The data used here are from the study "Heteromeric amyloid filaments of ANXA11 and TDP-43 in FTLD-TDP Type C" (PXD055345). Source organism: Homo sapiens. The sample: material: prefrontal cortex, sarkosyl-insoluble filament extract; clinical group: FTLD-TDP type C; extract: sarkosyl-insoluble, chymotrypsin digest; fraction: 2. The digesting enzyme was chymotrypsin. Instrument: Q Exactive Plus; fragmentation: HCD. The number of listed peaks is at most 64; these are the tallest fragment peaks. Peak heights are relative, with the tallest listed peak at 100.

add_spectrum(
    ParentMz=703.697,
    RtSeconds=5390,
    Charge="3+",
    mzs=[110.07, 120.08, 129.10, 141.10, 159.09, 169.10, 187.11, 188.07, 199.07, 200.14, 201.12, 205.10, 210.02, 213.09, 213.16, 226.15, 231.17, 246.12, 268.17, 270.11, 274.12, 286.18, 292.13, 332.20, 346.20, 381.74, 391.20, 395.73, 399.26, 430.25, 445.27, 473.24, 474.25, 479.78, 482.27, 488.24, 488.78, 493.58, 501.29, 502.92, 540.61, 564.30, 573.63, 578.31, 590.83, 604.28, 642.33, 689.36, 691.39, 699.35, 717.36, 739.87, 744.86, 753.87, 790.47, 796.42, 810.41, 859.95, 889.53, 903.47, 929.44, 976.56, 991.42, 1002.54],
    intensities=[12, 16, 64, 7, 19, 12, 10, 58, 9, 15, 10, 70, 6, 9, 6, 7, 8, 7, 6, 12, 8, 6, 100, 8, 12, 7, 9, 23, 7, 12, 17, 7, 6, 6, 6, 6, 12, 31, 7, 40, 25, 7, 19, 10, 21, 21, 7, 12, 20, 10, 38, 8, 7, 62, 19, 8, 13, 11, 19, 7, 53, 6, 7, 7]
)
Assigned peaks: 205.10 y_1; 292.13 y_2; 391.20 y_3; 590.83 y_10 2+; 473.24 b_5; 604.28 b_6; 717.36 b_7; 929.44 b_9; 753.87 b_14 2+; 810.41 b_15 2+; 859.95 b_16 2+; 274.12 y_2-H2O; 199.07 b_2-H2O; 270.11 b_3-H2O; 699.35 b_7-H2O; 744.86 b_14-H2O 2+; 689.36 a_7; 169.10 int. VS-H2O; 187.11 int. VS; 200.14 int. AK; 213.09 int. PD; 213.16 int. IV; 226.15 int. PK; 268.17 int. VVS-H2O; 286.18 int. VVS; 399.26 int. IVVS; 430.25 int. KGML; 578.31 int. PKNTH; 691.39 int. PKNTHI; 110.07 immonium H; 159.09 immonium W
Top candidate: DTAKGMLPDPKNTHIVVSW, 99%
Mods: none | Monoisotopic mass: 2108.0725 Da | Cleavages seen: 9 of 18 | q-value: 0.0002 | Source protein: ADP/ATP translocase 3 (SLC25A6, P12236) | Protein positions: 196-214 | Observed mass: 2108.069 Da